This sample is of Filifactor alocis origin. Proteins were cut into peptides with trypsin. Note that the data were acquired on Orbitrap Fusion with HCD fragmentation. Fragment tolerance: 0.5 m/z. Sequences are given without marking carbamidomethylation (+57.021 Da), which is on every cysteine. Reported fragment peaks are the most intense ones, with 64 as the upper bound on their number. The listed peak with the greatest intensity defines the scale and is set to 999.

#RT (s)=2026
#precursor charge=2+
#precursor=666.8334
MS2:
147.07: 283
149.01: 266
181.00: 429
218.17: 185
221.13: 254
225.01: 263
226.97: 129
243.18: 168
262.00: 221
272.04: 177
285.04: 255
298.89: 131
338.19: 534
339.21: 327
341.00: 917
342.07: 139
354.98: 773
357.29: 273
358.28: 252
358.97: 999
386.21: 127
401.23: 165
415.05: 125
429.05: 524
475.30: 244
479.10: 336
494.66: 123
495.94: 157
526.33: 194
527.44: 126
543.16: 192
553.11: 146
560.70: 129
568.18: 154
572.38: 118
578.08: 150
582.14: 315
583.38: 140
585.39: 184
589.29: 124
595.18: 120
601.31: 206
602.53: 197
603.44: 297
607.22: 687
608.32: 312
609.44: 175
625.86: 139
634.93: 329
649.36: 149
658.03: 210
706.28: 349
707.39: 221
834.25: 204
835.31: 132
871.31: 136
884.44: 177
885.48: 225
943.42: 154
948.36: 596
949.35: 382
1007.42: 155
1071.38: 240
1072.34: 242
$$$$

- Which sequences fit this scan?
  {"LDGVNQVQM(ox)NAK": "99%"}

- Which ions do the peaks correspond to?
  y1	147.07
y2	218.17
y4	479.10
y5-18	589.29
y5	607.22
y5 M+1	608.32
parent-18^2+	658.03
y6	706.28
y7	834.25
y7 M+1	835.31
y8	948.36
y8 M+1	949.35

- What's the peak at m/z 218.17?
  m/z 218.17 is labelled y2, which refers to the last 2 residues (AK), charge 1+.